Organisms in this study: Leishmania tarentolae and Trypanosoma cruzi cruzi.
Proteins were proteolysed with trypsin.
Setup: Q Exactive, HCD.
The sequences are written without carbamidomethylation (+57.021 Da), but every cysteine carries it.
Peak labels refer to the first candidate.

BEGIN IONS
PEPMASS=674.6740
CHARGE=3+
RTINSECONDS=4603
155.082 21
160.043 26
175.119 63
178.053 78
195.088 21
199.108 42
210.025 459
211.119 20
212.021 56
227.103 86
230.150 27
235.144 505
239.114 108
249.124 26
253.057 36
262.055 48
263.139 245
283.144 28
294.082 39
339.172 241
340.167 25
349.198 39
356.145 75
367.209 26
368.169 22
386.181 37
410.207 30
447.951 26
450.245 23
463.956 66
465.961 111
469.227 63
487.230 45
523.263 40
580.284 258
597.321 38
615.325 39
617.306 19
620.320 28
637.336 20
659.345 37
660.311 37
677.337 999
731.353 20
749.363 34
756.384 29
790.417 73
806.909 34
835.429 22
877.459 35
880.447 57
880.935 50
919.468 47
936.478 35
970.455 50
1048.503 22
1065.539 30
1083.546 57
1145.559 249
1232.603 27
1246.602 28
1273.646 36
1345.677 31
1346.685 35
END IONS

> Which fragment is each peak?
677.34 y6; 235.14 a2; 580.28 y5; 1145.56 y10; 263.14 b2; 339.17 y6(2+); 239.11 int TH; 227.10 int PE; 356.15 int PEE; 790.42 y7; 175.12 y1; 469.23 int PEEL; 880.45 y15(2+); 919.47 y8; 487.23 int FTHT; 199.11 int PE-CO; 523.26 y4; 349.20 int HTK-H2O; 386.18 int FTH; 660.31 y6-NH3; 1273.65 y11; 877.46 b7; 1346.69 b11 iso1; 749.36 b6; 806.91 y14(2+); 1345.68 b11; 410.21 b3; 756.38 y13(2+); 230.15 int TK; 1232.60 b10; 249.12 int FT; 367.21 int HTK; 368.17 int FTH-H2O; 1048.50 y9; 155.08 int PG; 211.12 int TH-CO; 731.35 b6-H2O; 637.34 y11(2+)

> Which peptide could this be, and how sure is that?
VYFTHTKPEELPGGYQR, 99%

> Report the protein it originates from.
Uncharacterized protein (LtaPh_1405900, A0A640KBM2, Leishmania tarentolae), residues 313 to 329.

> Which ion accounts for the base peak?
Peak at m/z 677.337, assigned y6: the last 6 residues (PGGYQR), charge 1+.